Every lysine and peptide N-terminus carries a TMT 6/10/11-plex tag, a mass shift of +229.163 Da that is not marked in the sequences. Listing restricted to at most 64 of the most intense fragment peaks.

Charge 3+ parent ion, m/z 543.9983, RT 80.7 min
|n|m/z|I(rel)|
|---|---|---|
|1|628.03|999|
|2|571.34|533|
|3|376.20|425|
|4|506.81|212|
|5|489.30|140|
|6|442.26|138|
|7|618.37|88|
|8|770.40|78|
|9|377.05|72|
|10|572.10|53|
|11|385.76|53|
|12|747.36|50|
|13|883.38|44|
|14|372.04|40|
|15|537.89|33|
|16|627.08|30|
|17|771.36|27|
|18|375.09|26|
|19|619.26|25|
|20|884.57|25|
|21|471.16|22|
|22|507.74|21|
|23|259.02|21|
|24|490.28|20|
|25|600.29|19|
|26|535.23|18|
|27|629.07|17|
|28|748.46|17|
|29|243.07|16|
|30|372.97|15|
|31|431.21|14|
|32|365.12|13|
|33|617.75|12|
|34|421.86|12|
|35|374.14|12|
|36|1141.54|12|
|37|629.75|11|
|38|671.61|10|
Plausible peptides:
1. N(+0.98)AAIAVLEELK: very likely, 90%
Elemental formula: C68[13C]8H130N14[15N]2O22 | Mass error: -1.5 ppm | Intensity explained: 89% | Bond coverage: 5 of 10 | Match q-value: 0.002 | Source protein: Double-stranded RNA-binding protein Staufen homolog 1 (STAU1, O95793) | Residues: 240-250 | Measured neutral mass: 1628.973 Da | Residues the ladder does not order: N1-V6
Fragment ions:
ion	m/z
y1	376.20
y1 13C	377.05
b6(2+)	385.76
b7(2+)	442.26
y2	489.30
y2 13C	490.28
b8(2+) or y7-18(2+)	506.81
precursor-18(3+)	537.89
b9(2+)	571.34
y3	618.37
y3 13C	619.26
b10(2+)	628.03
y4	747.36
y4 13C	748.46
b6	770.40
b6 13C	771.36
b7	883.38
b7 13C	884.57
b9	1141.54

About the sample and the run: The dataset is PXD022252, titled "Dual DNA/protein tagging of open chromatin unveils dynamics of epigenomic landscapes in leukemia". The biological material was derived from Homo sapiens. Sample conditions: material: nuclear lysate; extract: streptavidin enrichment of biotin-tagged chromatin proteins. Proteins were subjected to digestion with trypsin. MS/MS on LTQ Orbitrap, fragmentation by CID. Fragments were measured at unit resolution, so match them within 0.5 m/z.